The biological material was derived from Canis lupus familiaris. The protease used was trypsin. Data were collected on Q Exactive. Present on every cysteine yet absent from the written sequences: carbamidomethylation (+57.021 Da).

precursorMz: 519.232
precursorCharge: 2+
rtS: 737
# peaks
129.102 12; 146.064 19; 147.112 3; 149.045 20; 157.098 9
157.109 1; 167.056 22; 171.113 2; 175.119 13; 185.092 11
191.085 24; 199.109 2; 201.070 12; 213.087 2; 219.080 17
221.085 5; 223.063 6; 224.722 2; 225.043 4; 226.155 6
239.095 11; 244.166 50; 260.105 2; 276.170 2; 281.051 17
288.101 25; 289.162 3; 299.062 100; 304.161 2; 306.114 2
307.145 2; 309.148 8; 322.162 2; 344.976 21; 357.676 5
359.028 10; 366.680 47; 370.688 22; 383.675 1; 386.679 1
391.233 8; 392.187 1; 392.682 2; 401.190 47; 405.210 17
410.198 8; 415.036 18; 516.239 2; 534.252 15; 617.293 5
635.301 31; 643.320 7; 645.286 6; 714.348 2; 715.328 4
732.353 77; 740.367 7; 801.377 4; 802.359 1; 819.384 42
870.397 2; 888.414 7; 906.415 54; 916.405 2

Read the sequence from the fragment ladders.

Precursor m/z 519.232 at 2+ works out to 1036.449 Da neutral mass.

y ladder from the C-terminus, baseline water + proton = 19.018:
y1 175.119: +156.101 = R
y2 304.161: +129.042 = E
y3 405.210: +101.049 = T
y4 534.252: +129.042 = E
y5 635.301: +101.049 = T
y6 732.353: +97.052 = P
y7 819.384: +87.031 = S
y8 906.415: +87.031 = S
Between the last y ion and the whole peptide (MH+): 131.04 = M

The b ions, taken from the N-terminus, build up from a proton (1.007):
b2 219.080: +218.073 = maybe A + M(+15.99), or M + S; order not shown
b3 306.114: +87.034 = S

The peptide MSSPTETER is the match, with a theoretical mass of 1036.450 Da.

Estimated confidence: 99%
Peak assignments: {"157.10": "SP-CO internal", "157.11": "y1-H2O", "171.11": "PT-CO internal", "175.12": "y1", "185.09": "SP internal", "191.09": "a2", "199.11": "PT internal", "201.07": "b2-H2O", "219.08": "b2", "288.10": "b3-H2O", "304.16": "y2", "306.11": "b3", "309.15": "y5-H2O(2+)", "357.68": "y6-H2O(2+)", "366.68": "y6(2+)", "401.19": "y7-H2O(2+)", "405.21": "y3", "410.20": "y7(2+)", "516.24": "y4-H2O", "534.25": "y4", "617.29": "y5-H2O", "635.30": "y5", "714.35": "y6-H2O", "715.33": "y6-NH3", "732.35": "y6", "801.38": "y7-H2O", "802.36": "y7-NH3", "819.38": "y7", "888.41": "y8-H2O", "906.42": "y8"}